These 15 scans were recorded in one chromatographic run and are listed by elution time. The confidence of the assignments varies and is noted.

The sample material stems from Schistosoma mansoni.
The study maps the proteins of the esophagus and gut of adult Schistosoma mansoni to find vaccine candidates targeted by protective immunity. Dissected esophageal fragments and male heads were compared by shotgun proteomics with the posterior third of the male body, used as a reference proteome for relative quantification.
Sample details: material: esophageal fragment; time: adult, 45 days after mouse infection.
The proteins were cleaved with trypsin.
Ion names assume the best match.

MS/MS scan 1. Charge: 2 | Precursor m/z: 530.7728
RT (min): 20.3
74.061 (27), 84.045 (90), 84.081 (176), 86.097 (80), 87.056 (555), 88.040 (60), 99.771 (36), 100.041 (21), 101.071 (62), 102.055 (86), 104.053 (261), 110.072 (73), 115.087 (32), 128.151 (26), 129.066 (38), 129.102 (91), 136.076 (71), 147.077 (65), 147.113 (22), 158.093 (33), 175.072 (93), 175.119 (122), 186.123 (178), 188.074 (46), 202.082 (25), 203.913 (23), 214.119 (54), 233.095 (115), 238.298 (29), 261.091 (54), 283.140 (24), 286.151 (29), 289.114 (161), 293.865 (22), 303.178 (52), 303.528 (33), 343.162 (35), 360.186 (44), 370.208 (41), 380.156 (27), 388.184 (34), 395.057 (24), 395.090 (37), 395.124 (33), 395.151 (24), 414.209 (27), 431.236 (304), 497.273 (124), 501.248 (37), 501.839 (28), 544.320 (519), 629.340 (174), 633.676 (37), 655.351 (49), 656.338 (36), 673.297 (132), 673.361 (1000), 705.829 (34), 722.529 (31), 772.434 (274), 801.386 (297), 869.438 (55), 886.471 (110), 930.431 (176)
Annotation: 175.12 y_1 +R, 303.18 y_2 +Q, 431.24 y_3 +Q, 544.32 y_4 +I, 673.36 y_5 +E, 772.43 y_6 +V, 886.47 y_7 +N, 175.07 b_2 +SS, 289.11 b_3 +N, 388.18 b_4 +V, 158.09 y_1-NH3, 286.15 y_2-NH3, 414.21 y_3-NH3, 655.35 y_5-H2O, 656.34 y_5-NH3, 147.08 a_2, 360.19 a_4, 186.12 NV-CO internal, 202.08 SN internal, 214.12 NV internal, 343.16 NVE internal, 370.21 IQQ internal, 84.05 immonium E-H2O, 86.10 immonium L/I, 87.06 immonium N, 101.07 immonium Q, 102.06 immonium E
Candidates, best first:
  SSNVEIQQR (99%)
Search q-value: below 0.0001 | Protein match: AP-2 complex subunit alpha (A0A3Q0KHN0) | Protein positions: 570-578 | Protein's organism: Schistosoma mansoni | Order not fixed by the main ion series: none

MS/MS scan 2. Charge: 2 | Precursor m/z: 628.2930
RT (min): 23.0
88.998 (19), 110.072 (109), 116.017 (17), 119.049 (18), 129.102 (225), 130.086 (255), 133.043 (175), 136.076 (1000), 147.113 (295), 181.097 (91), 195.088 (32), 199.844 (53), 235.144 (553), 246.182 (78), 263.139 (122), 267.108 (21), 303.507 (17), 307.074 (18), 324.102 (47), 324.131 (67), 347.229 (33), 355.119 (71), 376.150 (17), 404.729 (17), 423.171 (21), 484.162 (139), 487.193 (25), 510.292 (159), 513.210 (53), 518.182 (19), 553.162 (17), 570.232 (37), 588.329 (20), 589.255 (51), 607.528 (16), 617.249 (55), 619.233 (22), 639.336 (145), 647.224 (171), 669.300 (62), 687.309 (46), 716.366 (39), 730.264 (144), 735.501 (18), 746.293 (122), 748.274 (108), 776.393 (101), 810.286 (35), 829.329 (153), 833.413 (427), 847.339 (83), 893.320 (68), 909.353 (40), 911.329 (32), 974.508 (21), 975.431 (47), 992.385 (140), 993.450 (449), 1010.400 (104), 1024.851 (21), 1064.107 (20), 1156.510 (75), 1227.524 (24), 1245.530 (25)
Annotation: 147.11 y_1 +K, 246.18 y_2 +V, 347.23 y_3 +T, 510.29 y_4 +Y, 639.34 y_5 +E, 776.39 y_6 +H, 833.41 y_7 +G, 993.45 y_8 +C[Carbamidomethyl], 1156.51 y_9 +Y, 263.14 b_2 +VY, 423.17 b_3 +C[Carbamidomethyl], 617.25 b_5 +GH, 746.29 b_6 +E, 909.35 b_7 +Y, 1010.40 b_8 +T, 129.10 y_1-H2O, 130.09 y_1-NH3, 975.43 y_8-H2O, 992.39 b_8-H2O, 235.14 a_2, 589.26 a_5, 195.09 GH internal, 267.11 HE internal, 324.10 YC[Carbamidomethyl] internal, 324.13 GHE internal, 355.12 C[Carbamidomethyl]GH internal, 484.16 C[Carbamidomethyl]GHE internal, 487.19 GHEY internal, 518.18 YC[Carbamidomethyl]GH internal, 110.07 immonium H, 133.04 immonium C(cam), 136.08 immonium Y
Candidates, best first:
  VYC[Carbamidomethyl]GHEYTVK (99%)
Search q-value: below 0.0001 | Order not fixed by the main ion series: none

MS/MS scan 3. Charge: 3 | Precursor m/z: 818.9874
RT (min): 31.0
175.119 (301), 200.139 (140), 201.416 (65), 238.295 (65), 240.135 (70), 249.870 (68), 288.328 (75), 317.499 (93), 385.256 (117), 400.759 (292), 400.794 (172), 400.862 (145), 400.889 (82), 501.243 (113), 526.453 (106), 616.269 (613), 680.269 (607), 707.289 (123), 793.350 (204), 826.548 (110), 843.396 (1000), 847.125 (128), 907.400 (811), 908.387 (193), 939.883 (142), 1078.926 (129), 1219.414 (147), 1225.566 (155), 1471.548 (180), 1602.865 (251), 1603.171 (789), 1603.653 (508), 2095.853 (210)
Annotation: 175.12 y_1 +R, 680.27 y_5, 793.35 y_6 +I, 907.40 y_7 +N, 501.24 y_4-CH4SO, 616.27 y_5-CH4SO, 843.40 y_7-CH4SO, 240.14 b_2-H2O
Candidates, best first:
  EKDNDDDDDDSNGINIDM[Oxidation]NER (60%)

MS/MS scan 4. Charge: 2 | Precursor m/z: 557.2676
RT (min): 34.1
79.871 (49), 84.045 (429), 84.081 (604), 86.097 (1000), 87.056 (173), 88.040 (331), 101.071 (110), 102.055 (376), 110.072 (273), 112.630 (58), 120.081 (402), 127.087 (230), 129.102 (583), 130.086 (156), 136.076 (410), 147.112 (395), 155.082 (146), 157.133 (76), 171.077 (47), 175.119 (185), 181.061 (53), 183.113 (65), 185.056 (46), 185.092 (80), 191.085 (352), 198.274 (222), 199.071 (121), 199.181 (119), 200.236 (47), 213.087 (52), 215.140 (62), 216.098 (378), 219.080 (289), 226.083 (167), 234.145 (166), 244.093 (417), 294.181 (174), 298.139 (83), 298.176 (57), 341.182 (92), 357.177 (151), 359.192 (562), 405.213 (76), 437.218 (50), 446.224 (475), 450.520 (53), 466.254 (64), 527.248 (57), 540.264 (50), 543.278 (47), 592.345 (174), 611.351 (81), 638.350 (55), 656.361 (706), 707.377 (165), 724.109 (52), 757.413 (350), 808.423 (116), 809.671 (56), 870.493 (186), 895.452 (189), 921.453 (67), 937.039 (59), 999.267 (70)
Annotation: 147.11 y_1 +K, 294.18 y_2 +F, 592.35 y_5 +GLQ, 707.38 y_6 +D, 808.42 y_7 +T, 895.45 y_8 +S, 219.08 b_2 +M[Oxidation]A, 129.10 y_1-H2O, 130.09 y_1-NH3, 405.21 y_3-NH3, 155.08 b_2-CH4SO, 191.09 a_2, 84.05 immonium Q-NH3, 84.08 immonium K-NH3, 86.10 immonium L/I, 88.04 immonium D, 101.07 immonium Q, 120.08 immonium F
Candidates, best first:
  M[Oxidation]ASTDGLQFK (99%)
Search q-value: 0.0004 | Order not fixed by the main ion series: M1-A2, G6-Q8

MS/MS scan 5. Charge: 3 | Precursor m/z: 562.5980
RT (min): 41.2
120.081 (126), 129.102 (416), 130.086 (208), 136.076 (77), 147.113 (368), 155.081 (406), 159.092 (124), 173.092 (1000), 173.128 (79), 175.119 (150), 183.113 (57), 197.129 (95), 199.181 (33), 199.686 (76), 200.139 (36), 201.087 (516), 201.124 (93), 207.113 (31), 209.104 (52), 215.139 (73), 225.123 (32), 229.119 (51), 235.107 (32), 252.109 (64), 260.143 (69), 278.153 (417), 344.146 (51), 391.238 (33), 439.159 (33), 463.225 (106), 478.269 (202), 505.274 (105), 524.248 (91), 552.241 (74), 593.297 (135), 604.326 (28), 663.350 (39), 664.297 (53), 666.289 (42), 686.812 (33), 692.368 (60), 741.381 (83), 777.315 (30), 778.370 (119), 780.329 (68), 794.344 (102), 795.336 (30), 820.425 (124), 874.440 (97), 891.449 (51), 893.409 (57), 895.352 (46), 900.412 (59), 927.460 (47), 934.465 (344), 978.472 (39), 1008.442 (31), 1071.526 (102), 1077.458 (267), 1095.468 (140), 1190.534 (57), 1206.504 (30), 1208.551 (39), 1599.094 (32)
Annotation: 147.11 y_1 +K, 278.15 y_2 +M, 391.24 y_3 +I, 478.27 y_4 +S, 593.30 y_5 +D, 692.37 y_6 +V, 820.43 y_7 +Q, 934.47 y_8 +N, 1071.53 y_9 +H, 686.81 y_12²⁺ +DDA, 201.09 b_2 +AE, 129.10 y_1-H2O, 130.09 y_1-NH3, 260.14 y_2-H2O, 173.09 a_2, 173.13 SI-CO internal, 183.11 SI-H2O internal, 201.12 SI internal, 209.10 AH internal, 229.12 LD internal, 252.11 HN internal, 344.15 LDD internal, 439.16 DDAH internal
Candidates, best first:
  AELDDAHNQVDSIMK (99%)
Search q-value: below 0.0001 | Order not fixed by the main ion series: A1-E2, D4-A6

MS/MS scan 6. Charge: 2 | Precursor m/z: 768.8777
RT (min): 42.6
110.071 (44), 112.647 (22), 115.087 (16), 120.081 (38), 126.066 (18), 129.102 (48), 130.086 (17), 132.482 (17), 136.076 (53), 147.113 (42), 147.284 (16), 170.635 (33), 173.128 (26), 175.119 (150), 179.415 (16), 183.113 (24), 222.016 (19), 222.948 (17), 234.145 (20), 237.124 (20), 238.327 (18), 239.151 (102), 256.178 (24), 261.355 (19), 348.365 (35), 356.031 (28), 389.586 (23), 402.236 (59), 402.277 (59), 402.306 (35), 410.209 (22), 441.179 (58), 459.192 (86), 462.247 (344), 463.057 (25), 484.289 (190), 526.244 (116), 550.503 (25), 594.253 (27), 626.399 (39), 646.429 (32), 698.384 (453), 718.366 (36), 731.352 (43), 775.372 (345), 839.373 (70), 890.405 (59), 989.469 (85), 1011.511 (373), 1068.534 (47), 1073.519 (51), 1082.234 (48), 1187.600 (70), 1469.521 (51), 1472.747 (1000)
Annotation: 175.12 y_1 +R, 526.24 y_4 +GFM[Oxidation], 839.37 y_7 +TPD, 256.18 b_2 +VR, 484.29 b_4 +LD, 698.38 b_6 +VD, 1011.51 b_9 +TPD, 1068.53 b_10 +G, 462.25 y_4-CH4SO, 775.37 y_7-CH4SO, 890.41 y_8-CH4SO, 989.47 y_9-CH4SO, 239.15 b_2-NH3, 120.08 immonium F
Candidates, best first:
  VRLDVDTPDGFM[Oxidation]R (99%)
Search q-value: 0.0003 | Order not fixed by the main ion series: V1-R2, L3-D4, V5-D6, T7-D9, F11-M12

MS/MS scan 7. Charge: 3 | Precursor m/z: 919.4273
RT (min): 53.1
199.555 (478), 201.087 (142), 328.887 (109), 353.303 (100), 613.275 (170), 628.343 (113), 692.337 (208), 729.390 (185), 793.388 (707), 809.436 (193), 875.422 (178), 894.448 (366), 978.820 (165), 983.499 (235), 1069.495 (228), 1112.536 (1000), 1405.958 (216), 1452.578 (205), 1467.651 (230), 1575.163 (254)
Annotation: 692.34 y_6, 793.39 y_7 +T, 1069.50 y_9 +FE, 613.28 b_5, 983.50 b_9, 1112.54 b_10 +E, 628.34 y_6-CH4SO, 729.39 y_7-CH4SO, 1467.65 y_13-CH4SO, 894.45 b_8-H2O, 201.09 AE internal
Candidates, best first:
  AFHEQLSVAEITNSC[Carbamidomethyl]FETGNQM[Oxidation]VK (90%)
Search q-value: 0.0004 | Protein match: Tubulin alpha chain (Q26444) | Protein positions: 281-304 | Protein's organism: Schistosoma mansoni | Order not fixed by the main ion series: A1-Q5, L6-A9, I11-C15, F16-E17, G19-K24

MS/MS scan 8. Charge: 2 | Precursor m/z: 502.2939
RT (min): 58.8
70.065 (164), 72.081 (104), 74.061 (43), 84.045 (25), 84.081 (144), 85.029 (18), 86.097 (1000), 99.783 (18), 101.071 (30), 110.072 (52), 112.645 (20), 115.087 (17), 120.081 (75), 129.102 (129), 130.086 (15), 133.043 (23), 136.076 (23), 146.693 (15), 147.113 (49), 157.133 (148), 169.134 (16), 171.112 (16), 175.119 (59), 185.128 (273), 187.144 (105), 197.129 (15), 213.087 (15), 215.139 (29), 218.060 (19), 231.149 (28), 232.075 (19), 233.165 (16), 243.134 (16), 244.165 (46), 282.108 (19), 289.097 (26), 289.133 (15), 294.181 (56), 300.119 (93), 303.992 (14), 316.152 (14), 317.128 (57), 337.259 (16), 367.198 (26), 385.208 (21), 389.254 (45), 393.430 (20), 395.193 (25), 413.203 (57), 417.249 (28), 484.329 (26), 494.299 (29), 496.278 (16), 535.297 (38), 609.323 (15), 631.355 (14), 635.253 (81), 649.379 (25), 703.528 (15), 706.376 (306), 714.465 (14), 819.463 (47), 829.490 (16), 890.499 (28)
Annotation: 147.11 y_1 +K, 294.18 y_2 +F, 494.30 y_4 +SI, 609.32 y_5 +D, 706.38 y_6 +P, 819.46 y_7 +L, 890.50 y_8 +A, 185.13 b_2 +IA, 129.10 y_1-H2O, 130.09 y_1-NH3, 389.25 y_3-H2O, 157.13 a_2, 213.09 PD internal, 282.11 PDS-H2O internal, 300.12 PDS internal, 316.15 DSI internal, 413.20 LPDS internal, 70.07 immonium P, 84.08 immonium K-NH3, 86.10 immonium L/I, 120.08 immonium F
Candidates, best first:
  IALPDSIFK (99%)
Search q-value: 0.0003 | Order not fixed by the main ion series: S6-I7

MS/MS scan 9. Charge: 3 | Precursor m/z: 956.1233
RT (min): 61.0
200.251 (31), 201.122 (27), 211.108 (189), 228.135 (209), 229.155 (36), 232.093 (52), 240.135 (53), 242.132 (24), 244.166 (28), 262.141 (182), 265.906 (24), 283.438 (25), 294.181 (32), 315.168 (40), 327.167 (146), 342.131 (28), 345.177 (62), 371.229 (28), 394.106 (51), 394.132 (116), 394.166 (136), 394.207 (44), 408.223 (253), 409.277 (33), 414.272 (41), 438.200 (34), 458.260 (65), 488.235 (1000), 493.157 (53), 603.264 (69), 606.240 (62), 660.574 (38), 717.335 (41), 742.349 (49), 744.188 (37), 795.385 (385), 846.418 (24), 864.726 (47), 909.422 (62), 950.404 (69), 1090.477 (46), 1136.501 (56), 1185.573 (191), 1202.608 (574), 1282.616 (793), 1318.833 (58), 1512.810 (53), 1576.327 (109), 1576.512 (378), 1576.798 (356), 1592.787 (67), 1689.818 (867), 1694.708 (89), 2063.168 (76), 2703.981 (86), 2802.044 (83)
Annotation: 262.14 y_2 +DK, 488.24 y_4 +PE, 603.26 y_5 +D, 1185.57 y_10, 1282.62 y_11 +P, 1592.79 y_14 +PVN, 1689.82 y_15 +P, 228.14 b_2 +VQ, 315.17 b_3 +S, 211.11 b_2-NH3, 201.12 SL internal, 232.09 SGS internal, 294.18 PPV internal, 342.13 DPE internal, 345.18 SGSL internal, 371.23 KEI internal, 408.22 PPVN internal, 493.16 DDFD internal
Candidates, best first:
  VQSGSLLDDFDPPVNPPKEIDDPEDK (90%)
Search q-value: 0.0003 | Protein match: SmIrV1 protein (Q04702) | Protein positions: 235-260 | Protein's organism: Schistosoma mansoni | Order not fixed by the main ion series: V1-Q2, G4-D11, P13-N15, P17-D21, P23-E24, D25-K26

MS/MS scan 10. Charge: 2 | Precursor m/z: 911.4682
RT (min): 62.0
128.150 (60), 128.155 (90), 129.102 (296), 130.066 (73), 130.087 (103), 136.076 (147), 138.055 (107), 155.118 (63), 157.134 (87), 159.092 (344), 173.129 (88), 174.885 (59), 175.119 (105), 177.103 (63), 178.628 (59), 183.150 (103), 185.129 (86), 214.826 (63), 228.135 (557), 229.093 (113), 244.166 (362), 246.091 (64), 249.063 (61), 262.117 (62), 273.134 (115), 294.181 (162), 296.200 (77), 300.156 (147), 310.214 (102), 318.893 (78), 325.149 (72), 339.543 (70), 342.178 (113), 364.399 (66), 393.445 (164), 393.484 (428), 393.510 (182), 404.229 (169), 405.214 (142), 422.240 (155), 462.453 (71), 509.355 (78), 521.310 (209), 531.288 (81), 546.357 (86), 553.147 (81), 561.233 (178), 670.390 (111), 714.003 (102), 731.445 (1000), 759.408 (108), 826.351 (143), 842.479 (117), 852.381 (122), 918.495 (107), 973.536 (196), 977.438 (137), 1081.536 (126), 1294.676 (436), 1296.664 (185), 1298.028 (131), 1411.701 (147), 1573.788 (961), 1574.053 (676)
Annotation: 294.18 y_2 +FK, 422.24 y_3 +Q, 521.31 y_4 +V, 731.45 y_6 +PI, 1294.68 y_11, 228.14 b_2 +LN, 342.18 b_3 +N, 129.10 y_1-H2O, 130.09 y_1-NH3, 404.23 y_3-H2O, 405.21 y_3-NH3, 842.48 y_7-NH3, 325.15 b_3-NH3, 310.21 PIV internal, 159.09 immonium W
Candidates, best first:
  LNNWSSFNQPIVQFK (99%)
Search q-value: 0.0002 | Protein match: Putative partner of ralbp-1 (A0A3Q0KQQ7) | Protein positions: 132-146 | Protein's organism: Schistosoma mansoni | Order not fixed by the main ion series: L1-N2, S5-Q9, P10-I11, F14-K15

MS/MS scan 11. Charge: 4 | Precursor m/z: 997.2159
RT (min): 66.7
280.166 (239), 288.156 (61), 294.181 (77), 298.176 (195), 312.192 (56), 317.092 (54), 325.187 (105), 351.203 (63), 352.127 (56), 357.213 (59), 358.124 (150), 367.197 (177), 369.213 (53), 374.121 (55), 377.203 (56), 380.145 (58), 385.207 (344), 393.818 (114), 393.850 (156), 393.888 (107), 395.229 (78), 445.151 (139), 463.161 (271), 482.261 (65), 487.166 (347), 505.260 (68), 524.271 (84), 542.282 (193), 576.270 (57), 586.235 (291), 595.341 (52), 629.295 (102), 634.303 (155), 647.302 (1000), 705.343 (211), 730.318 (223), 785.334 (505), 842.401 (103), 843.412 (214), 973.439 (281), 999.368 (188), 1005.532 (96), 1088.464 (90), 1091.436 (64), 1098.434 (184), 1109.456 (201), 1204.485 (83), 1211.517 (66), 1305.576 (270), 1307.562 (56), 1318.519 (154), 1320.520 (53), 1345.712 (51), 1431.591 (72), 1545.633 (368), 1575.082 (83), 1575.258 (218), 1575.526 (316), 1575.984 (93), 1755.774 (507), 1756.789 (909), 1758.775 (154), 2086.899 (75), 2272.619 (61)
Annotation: 377.20 y_3 +TEK, 505.26 y_4 +Q, 634.30 y_5 +E, 705.34 y_6 +A, 842.40 y_7 +H, 973.44 y_8 +M, 1088.46 y_9 +D, 1318.52 y_11 +DD, 1431.59 y_12 +L, 1545.63 y_13 +N, 1755.77 y_15 +PI, 463.16 b_4, 730.32 b_7 +PGL, 1109.46 b_10 +TYD, 1305.58 b_12 +PV, 317.09 b_3-H2O, 445.15 b_4-H2O, 1091.44 b_10-H2O, 280.17 PSL-H2O internal, 288.16 SLS internal, 294.18 PVP internal, 298.18 PSL internal, 312.19 PIT internal, 325.19 PIN internal, 369.21 PGLT internal, 380.15 TYD internal, 385.21 PSLS internal, 482.26 PSLSP internal, 542.28 PITTE internal, 595.34 PSLSPI internal, 647.30 PGLTYD internal, 1756.79 y_15 13C
Candidates, best first:
  C[Carbamidomethyl]SSQPGLTYDPVPSLSPITTEPINLDDDMHAEQTEK (90%)
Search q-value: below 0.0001 | Order not fixed by the main ion series: C1-Q4, P5-L7, T8-D10, P11-V12, P13-E21, P22-I23, T34-K36

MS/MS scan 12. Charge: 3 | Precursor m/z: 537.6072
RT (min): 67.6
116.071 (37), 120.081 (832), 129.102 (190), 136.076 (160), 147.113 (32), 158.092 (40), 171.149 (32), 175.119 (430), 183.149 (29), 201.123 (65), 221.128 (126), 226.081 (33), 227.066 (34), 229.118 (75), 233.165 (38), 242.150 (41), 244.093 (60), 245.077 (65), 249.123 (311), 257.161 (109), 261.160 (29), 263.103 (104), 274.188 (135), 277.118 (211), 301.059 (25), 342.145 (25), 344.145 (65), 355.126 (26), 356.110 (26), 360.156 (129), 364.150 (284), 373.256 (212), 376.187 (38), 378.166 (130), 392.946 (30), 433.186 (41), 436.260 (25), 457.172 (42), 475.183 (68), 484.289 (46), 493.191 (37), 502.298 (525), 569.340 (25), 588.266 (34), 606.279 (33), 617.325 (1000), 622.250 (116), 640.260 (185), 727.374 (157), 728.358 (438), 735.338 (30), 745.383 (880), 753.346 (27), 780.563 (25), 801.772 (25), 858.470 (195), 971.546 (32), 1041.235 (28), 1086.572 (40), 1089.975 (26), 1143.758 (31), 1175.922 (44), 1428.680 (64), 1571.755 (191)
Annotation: 175.12 y_1 +R, 274.19 y_2 +V, 373.26 y_3 +V, 502.30 y_4 +E, 617.33 y_5 +D, 745.38 y_6 +Q, 858.47 y_7 +L, 971.55 y_8 +I, 1086.57 y_9 +D, 277.12 b_2 +FE, 378.17 b_3 +T, 640.26 b_5 +FD, 753.35 b_6 +I, 158.09 y_1-NH3, 257.16 y_2-NH3, 484.29 y_4-H2O, 727.37 y_6-H2O, 728.36 y_6-NH3, 360.16 b_3-H2O, 622.25 b_5-H2O, 735.34 b_6-H2O, 249.12 a_2, 201.12 DI-CO internal, 227.07 DE-H2O internal, 229.12 DI internal, 242.15 LQ internal, 244.09 QD internal, 245.08 DE internal, 263.10 FD internal, 344.15 DEV internal, 364.15 TFD internal, 376.19 FDI internal, 493.19 ETFD internal, 120.08 immonium F
Candidates, best first:
  FETFDILQDEVVR (99%)
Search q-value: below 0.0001 | Protein match: Putative glutaredoxin, grx (G4V9X6) | Protein positions: 160-172 | Protein's organism: Schistosoma mansoni | Order not fixed by the main ion series: F1-E2

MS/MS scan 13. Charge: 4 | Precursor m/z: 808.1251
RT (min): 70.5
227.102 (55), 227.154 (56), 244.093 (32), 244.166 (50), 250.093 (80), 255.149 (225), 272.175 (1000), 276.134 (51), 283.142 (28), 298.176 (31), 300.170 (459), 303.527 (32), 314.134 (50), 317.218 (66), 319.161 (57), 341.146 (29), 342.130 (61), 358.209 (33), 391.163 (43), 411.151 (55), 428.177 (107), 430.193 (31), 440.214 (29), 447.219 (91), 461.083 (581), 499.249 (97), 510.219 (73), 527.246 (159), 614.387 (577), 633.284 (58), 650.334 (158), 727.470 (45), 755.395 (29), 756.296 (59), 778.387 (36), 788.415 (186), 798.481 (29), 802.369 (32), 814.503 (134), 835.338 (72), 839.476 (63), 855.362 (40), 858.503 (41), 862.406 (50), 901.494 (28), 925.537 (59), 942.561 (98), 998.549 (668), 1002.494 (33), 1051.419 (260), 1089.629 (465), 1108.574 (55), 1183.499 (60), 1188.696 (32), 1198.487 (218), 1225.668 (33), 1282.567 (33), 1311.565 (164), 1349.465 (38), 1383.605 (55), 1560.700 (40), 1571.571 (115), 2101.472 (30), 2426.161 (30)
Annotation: 319.16 y_3 +DGK, 447.22 y_4 +Q, 633.28 y_6 +AD, 835.34 y_8 +SD, 1051.42 y_10 +SE, 1198.49 y_11 +F, 1311.57 y_12 +L, 300.17 b_2 +WI, 430.19 y_4-NH3, 272.18 a_2, 342.13 PED internal, 756.30 PEDYNH internal
Candidates, best first:
  WIVPEDYNHVQAEVTHLFSESDADQDGK (90%)
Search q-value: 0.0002 | Protein match: Reticulocalbin-3 (G4V611) | Protein positions: 259-286 | Protein's organism: Schistosoma mansoni | Order not fixed by the main ion series: W1-I2, V3-H16, S19-E20, S21-D22, A23-D24, D26-K28

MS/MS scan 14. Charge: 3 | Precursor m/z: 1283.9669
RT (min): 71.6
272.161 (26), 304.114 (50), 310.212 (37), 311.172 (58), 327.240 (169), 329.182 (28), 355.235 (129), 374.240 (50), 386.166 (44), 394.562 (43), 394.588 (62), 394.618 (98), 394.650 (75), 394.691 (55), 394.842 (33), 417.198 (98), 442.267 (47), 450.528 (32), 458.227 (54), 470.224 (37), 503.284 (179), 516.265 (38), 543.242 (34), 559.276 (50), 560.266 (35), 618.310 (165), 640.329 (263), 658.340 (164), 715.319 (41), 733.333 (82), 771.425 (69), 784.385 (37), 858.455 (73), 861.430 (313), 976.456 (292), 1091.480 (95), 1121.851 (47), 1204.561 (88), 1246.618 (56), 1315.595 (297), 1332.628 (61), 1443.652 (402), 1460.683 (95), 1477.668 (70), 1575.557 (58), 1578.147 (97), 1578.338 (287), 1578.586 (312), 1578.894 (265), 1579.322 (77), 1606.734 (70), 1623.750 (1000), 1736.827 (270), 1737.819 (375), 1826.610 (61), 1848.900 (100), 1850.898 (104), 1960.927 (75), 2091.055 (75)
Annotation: 374.24 y_3 +INK, 503.28 y_4 +E, 618.31 y_5 +D, 733.33 y_6 +D, 861.43 y_7 +K, 976.46 y_8 +D, 1091.48 y_9 +D, 1204.56 y_10 +L, 1332.63 y_11 +Q, 1460.68 y_12 +Q, 1623.75 y_13 +Y, 1736.83 y_14 +L, 2091.06 y_17 +LQL, 355.24 b_4, 442.27 b_5 +S, 658.34 b_7 +DT, 771.43 b_8 +L, 858.46 b_9 +S, 715.32 y_6-H2O, 1315.60 y_11-NH3, 1443.65 y_12-NH3, 1606.73 y_13-NH3, 1960.93 y_16-NH3, 640.33 b_7-H2O, 327.24 a_4, 272.16 AIS internal, 304.11 SDT internal, 417.20 ISDT internal, 1737.82 y_14 13C
Candidates, best first:
  VAAISDTLSSTAGGVGDEQLQLLYQQLDDKDDEINK (99%)
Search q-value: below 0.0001 | Protein match: Kinesin heavy chain (A0A3Q0KBF8) | Protein positions: 434-469 | Protein's organism: Schistosoma mansoni | Order not fixed by the main ion series: V1-I4, D6-T7, S10-Q19, L20-L22, I34-K36

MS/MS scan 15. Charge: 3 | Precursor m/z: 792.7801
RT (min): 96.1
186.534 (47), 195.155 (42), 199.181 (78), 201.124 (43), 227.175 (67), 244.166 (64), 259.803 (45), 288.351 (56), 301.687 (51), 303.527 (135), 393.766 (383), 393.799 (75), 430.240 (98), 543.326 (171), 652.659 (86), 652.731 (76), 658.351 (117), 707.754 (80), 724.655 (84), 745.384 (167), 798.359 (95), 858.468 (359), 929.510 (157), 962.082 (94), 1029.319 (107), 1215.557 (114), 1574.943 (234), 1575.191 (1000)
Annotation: 430.24 y_4, 543.33 y_5 +L, 658.35 y_6 +D, 745.38 y_7 +S, 858.47 y_8 +L, 929.51 y_9 +A, 227.18 b_2 +IL, 199.18 a_2
Candidates, best first:
  ILLNTTIGMIYLTALSDLPSAR (90%)
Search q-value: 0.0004 | Protein match: 26S proteasome non-ATPase regulatory subunit 13 (C4QP66) | Protein positions: 123-144 | Protein's organism: Schistosoma mansoni | Order not fixed by the main ion series: L3-T13, P19-R22